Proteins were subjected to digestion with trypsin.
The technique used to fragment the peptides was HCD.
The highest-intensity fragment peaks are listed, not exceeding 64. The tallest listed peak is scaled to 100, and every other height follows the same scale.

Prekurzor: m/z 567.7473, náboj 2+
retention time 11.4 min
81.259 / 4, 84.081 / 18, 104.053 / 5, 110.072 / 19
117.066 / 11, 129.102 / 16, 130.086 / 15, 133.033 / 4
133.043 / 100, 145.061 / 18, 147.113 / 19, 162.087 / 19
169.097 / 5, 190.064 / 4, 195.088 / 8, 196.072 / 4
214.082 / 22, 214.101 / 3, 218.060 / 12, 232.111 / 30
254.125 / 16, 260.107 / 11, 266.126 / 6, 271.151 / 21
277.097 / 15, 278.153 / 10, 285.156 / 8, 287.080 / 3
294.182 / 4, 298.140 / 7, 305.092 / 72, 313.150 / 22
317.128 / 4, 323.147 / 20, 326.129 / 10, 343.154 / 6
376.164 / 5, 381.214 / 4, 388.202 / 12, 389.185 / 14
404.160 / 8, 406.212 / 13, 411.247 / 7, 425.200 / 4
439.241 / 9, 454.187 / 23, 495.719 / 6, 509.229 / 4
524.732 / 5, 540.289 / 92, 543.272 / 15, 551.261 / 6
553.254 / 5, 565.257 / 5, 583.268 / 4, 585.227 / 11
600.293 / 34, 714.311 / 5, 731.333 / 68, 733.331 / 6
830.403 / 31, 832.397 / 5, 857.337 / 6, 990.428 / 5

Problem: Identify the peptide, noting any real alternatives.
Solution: SGC[Carbamidomethyl]VMGHQMK
Estimated probability: 0.99
Alternative assignments: none found

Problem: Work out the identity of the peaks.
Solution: Imm-K-17 at 84.081 | Imm-M at 104.053 | Imm-H at 110.072 | a2 at 117.066 | y1-18 at 129.102 | y1-17 at 130.086 | Imm-C(cam) at 133.043 | b2 at 145.061 | y1 at 147.113 | int. GC[Carbamidomethyl]-28 at 190.064 | int. GH at 195.088 | int. GC[Carbamidomethyl] at 218.060 | int. C[Carbamidomethyl]V-28 at 232.111 | int. C[Carbamidomethyl]V at 260.107 | int. HQ at 266.126 | a3 at 277.097 | y2 at 278.153 | b3-18 at 287.080 | b3 at 305.092 | int. GC[Carbamidomethyl]V at 317.128 | int. GHQ at 323.147 | int. MGH at 326.129 | a4 at 376.164 | y3-18 at 388.202 | y3-17 at 389.185 | b4 at 404.160 | y3 at 406.212 | int. MGHQ at 454.187 | y8^2+ at 495.719 | y4 at 543.272 | y5-17 at 583.268 | y5 at 600.293 | y6-17 at 714.311 | y6 at 731.333 | y7 at 830.403 | b8 at 857.337 | y8 at 990.428

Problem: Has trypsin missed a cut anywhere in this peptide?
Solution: None were missed.

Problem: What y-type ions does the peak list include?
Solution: y1, y2, y3, y4, y5, y6, y7 and y8.

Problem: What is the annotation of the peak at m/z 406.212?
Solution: The annotation at m/z 406.212 is y3, which stands for the last 3 residues (QMK), charge 1+.

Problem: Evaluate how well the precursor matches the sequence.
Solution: That is an error of +1.8 ppm, since the calculated m/z is 567.7463.